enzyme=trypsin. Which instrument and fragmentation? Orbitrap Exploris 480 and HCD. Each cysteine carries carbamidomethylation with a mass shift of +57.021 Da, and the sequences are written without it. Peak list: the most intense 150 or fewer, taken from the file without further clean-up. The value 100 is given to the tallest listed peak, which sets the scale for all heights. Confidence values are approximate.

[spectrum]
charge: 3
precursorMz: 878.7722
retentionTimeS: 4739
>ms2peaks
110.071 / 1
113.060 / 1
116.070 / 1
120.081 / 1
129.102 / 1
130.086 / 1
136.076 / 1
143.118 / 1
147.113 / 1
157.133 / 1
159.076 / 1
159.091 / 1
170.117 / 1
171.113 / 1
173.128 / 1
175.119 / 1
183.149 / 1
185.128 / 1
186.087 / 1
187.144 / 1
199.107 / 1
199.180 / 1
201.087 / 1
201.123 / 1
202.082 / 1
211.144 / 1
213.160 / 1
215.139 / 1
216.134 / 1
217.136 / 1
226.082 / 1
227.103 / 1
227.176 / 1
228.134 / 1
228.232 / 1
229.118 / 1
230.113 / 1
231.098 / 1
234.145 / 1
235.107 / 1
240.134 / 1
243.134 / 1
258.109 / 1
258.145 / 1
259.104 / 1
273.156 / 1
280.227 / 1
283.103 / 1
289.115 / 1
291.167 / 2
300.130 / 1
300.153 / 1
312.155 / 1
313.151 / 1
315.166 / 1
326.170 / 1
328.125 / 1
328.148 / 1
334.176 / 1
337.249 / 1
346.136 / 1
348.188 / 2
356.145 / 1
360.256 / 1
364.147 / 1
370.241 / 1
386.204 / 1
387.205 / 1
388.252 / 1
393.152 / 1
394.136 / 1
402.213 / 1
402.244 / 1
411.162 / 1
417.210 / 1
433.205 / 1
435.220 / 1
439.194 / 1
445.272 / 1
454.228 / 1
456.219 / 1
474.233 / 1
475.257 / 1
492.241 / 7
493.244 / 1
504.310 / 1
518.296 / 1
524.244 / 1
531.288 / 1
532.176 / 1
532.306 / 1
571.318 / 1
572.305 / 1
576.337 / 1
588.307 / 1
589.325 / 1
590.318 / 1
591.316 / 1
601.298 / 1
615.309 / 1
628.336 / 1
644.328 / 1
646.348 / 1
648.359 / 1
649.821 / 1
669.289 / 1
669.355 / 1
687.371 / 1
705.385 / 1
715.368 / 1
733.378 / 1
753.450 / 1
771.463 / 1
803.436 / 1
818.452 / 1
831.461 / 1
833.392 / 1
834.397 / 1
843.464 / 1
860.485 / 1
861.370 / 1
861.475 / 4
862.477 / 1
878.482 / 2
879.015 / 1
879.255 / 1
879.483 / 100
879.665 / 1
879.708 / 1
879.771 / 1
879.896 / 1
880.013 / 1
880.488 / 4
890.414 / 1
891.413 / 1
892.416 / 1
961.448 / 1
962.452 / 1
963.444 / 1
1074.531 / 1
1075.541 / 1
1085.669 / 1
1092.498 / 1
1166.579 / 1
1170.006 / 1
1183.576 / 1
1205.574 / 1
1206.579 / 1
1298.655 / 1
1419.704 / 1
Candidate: SNIAQTLAEMGVTLMLAGNMGEGAVR [90%]
Elemental formula: C109H188N32O37S3; Error: -1.0 ppm; Share of listed intensity explained: 4%; Bonds covered: 14 of 25; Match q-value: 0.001; Order not shown by the fragments: S1-N2, Q5-T6, L7-V12, T13-L14, N19-M20, G23-V25
Annotated peaks: 890.414 [y9] | 961.448 [y10] | 202.082 [b2] | 1074.531 [y11] | 891.413 [y9 M+1] | 315.166 [b3] | 833.392 [y8] | 1205.574 [y12] | 588.307 [y6] | 175.119 [y1] | 962.452 [y10 M+1] | 1075.541 [y11 M+1] | 892.416 [y9 M+2] | 615.309 [b6] | 402.244 [y4] | 386.204 [b4] | 1419.704 [y14] | 834.397 [y8 M+1] | 531.288 [y5] | 1206.579 [y12 M+1]